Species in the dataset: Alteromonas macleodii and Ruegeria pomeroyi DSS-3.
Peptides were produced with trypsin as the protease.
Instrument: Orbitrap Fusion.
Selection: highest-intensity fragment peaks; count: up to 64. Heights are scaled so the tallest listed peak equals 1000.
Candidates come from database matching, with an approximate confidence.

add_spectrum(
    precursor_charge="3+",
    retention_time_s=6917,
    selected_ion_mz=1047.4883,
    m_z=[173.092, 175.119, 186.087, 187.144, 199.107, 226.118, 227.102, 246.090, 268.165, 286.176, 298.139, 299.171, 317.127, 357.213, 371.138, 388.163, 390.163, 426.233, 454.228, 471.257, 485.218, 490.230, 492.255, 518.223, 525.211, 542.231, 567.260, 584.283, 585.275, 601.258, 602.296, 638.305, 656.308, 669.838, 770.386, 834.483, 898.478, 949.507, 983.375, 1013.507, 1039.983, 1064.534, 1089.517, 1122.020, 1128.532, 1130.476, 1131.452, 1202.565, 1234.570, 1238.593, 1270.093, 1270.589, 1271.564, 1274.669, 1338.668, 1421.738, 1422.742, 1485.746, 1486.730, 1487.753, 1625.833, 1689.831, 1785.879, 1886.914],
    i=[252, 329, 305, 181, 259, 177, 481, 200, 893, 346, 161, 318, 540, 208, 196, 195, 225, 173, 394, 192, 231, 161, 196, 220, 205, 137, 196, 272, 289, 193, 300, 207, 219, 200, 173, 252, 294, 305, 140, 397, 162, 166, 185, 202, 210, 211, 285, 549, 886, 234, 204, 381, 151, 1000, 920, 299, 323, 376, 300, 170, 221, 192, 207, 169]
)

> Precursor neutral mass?
First m/z − 1.00728, then × 3: 3139.443 Da.

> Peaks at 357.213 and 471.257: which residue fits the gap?
The difference is 114.044, which corresponds to asparagine (N), residue mass 114.043.

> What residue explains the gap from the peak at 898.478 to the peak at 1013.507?
The separation is 115.029, consistent with aspartate (D) at residue mass 115.027.

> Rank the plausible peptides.
ATIANMAPEYGATC(cam)GFFPIDDKTLAYM(ox)R - firm, 99%

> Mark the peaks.
175.119: y1 +R
485.218: y3 +YM(ox)
898.478: y7
1013.507: y8 +D
1128.532: y9 +D
1338.668: y11 +PI
669.838: y11 2+
1485.746: y12 +F
1689.831: y14 +GF
1039.983: y18 2+
1234.570: y21 2+ +PEY
1270.093: y22 2+ +A
173.092: b2 +AT
286.176: b3 +I
357.213: b4 +A
471.257: b5 +N
602.296: b6 +M
770.386: b8 +AP
492.255: y4-CH4SO
834.483: y7-CH4SO
949.507: y8-CH4SO
1064.534: y9-CH4SO
1274.669: y11-CH4SO
1421.738: y12-CH4SO
1625.833: y14-CH4SO
1886.914: y16-CH4SO
1202.565: y21-CH4SO 2+
268.165: b3-H2O
454.228: b5-NH3
584.283: b6-H2O
585.275: b6-NH3
656.308: b7-NH3
186.087: AN internal
199.107: PE-CO internal
227.102: PE internal
246.090: NM internal
298.139: APE internal
299.171: IAN internal
317.127: ANM internal
388.163: ANMA internal
390.163: PEY internal
518.223: PEYGA internal
1270.589: y22 2+ isotope
1422.742: y12-CH4SO isotope

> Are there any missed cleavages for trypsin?
Cleavage was missed after K22, for a total of 1.

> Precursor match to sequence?
From the calculated m/z, 1047.4890, an error of -0.7 ppm follows.

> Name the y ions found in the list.
y1, y3, y7, y8, y9, y11, y12, y14, y18, y21 and y22.